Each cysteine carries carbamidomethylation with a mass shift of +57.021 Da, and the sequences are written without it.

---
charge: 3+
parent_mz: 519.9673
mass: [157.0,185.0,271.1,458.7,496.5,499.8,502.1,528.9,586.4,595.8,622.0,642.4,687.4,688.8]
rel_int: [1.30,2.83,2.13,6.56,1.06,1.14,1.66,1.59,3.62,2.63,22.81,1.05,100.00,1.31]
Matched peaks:
m/z 586.4: y10 2+
m/z 622.0: y11 2+
m/z 687.4: y12 2+
m/z 458.7: y12 3+
m/z 185.0: b2
Peptide call: ALMADPAFRPLVEK
Chance of being right: 90%
Other contenders: none close
Calculated monoisotopic mass: 1556.8385 Da | Mass error: +26.7 ppm | Backbone bonds with an ion: 3 of 13 | Protein match: L-ascorbate peroxidase 2, cytosolic (APX2, Q9FE01) | Protein's organism: Oryza sativa | Precursor neutral mass: 1556.880 Da | Order not shown by the fragments: A1-L2, D5-K14

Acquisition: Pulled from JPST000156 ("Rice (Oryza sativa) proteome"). Source organism: Oryza sativa. Conditions of this sample: material: undifferentiated cultured cells; extract: tryptic digest; fraction: SCX fraction 5. The peptides result from digestion with trypsin. Instrument = LTQ Orbitrap. Fragment m/z values are accurate only to about 0.5.